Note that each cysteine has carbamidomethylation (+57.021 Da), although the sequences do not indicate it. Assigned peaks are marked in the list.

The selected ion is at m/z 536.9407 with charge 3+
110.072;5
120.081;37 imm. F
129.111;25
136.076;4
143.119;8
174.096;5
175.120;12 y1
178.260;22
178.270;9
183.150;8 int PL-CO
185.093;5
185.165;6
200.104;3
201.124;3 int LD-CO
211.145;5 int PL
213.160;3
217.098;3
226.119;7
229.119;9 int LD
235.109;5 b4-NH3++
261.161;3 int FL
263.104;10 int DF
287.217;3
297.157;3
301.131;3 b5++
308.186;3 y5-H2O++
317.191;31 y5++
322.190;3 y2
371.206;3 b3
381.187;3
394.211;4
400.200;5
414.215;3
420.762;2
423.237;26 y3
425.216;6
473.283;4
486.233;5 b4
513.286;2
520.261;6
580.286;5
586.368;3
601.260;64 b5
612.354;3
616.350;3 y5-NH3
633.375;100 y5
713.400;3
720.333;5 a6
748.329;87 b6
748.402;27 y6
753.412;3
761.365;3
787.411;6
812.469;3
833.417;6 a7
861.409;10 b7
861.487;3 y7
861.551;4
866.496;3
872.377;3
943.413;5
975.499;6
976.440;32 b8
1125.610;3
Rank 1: RVDDDFLDPLTFR
Probability correct: 0.99
Molecular formula: C72H109N19O23
Error: +3.7 ppm
Matched intensity: 72%
Protein match: Hypothetical conserved protein (RHE_CH03156, Q2K5G4)
Species: Rhizobium etli
Order not shown by the fragments: R1-D3, P9-L10

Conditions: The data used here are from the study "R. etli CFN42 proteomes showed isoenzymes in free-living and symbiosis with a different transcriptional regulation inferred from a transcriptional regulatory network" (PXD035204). Origin (species): Rhizobium etli CFN 42. Sample details: strain: CFN42; material: bacteroids from root nodules; setting: symbiosis with Phaseolus vulgaris; time: 18 days post-inoculation. Protein cleavage by trypsin. Fragmentation: HCD; instrument: LTQ.